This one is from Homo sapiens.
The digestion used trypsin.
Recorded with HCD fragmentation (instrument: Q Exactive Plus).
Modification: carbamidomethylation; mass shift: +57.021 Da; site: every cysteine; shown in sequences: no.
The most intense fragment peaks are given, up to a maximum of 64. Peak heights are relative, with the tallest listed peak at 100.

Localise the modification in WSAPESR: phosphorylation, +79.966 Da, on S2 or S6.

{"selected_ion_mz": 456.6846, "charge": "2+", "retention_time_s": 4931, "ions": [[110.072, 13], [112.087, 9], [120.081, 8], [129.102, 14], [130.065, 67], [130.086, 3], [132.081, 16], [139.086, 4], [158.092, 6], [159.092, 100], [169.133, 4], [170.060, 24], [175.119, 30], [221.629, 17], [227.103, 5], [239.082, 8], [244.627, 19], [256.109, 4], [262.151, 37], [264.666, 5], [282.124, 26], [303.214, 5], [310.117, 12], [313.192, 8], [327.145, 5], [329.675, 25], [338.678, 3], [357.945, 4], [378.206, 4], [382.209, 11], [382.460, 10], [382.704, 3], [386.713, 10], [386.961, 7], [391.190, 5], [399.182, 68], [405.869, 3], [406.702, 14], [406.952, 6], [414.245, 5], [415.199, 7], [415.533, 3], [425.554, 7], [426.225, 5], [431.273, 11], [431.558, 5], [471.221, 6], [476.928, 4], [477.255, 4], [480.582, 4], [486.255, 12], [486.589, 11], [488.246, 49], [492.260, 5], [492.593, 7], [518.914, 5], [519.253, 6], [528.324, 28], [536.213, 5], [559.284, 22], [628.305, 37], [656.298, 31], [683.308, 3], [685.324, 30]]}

With the modification on S2 there is a fit to y2+ at 262.151, y4+ at 488.246 and y5+ at 559.284; with it on S6 there is not. The position is S2, as in WS(+79.97)APESR.

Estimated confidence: 99%
Annotated peaks:
immonium R-NH3 112.087
y1-NH3+ 158.092
immonium W 159.092
y1+ 175.119
y4++ 244.627
b2-H3PO4+ 256.109
y2+ 262.151
b3-H3PO4+ 327.145
y3+ 391.190
y4-NH3+ 471.221
y4+ 488.246
y5+ 559.284
y6-H3PO4+ 628.305